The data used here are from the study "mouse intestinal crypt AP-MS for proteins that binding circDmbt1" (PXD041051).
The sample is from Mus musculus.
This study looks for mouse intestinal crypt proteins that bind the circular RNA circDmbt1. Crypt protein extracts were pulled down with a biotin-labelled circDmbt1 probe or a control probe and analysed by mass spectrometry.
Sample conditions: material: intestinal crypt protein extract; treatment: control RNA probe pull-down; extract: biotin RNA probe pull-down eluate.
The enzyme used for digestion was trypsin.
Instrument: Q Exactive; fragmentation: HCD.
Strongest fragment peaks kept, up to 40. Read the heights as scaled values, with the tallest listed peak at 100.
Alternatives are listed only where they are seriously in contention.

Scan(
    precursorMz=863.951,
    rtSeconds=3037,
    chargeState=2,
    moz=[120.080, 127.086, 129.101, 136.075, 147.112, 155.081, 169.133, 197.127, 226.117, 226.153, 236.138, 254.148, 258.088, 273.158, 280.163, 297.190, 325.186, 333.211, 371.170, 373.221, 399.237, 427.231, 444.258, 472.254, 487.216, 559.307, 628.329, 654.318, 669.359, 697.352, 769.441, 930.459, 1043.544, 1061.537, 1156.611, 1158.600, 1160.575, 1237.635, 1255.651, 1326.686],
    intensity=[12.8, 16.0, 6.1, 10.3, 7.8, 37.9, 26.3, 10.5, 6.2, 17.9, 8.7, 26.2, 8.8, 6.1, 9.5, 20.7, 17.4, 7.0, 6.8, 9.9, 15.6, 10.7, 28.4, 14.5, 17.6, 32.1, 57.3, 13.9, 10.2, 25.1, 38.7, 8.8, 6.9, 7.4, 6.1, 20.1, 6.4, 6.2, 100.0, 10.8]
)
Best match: GPVFAPPYEPLPESVK
Estimated probability: 90%
Modified residues: none
Elemental formula: C83H123N17O23
Bonds covered: 10 of 15
Source protein: DNA topoisomerase 1 (Top1, Q04750)
Protein positions: 226-241
Measured neutral mass: 1725.887 Da
Order not fixed by the main ion series: G1-P2, Y8-E9, P10-L11, P12-E13, S14-V15
Fragment ions:
y1	147.11
y3	333.21
y5	559.31
y7	769.44
y9	1061.54
y10	1158.60
y11	1255.65
y11^2+	628.33
y12	1326.69
b2	155.08
b3	254.15
b5	472.25
y1-H2O	129.10
y9-H2O	1043.54
y11-H2O	1237.64
b3-H2O	236.14
a2	127.09
a3	226.15
a5	444.26
int. PV-CO	169.13
int. PV	197.13
int. PPYE	487.22
int. PPYEPL	697.35
Imm-F	120.08
Imm-Y	136.08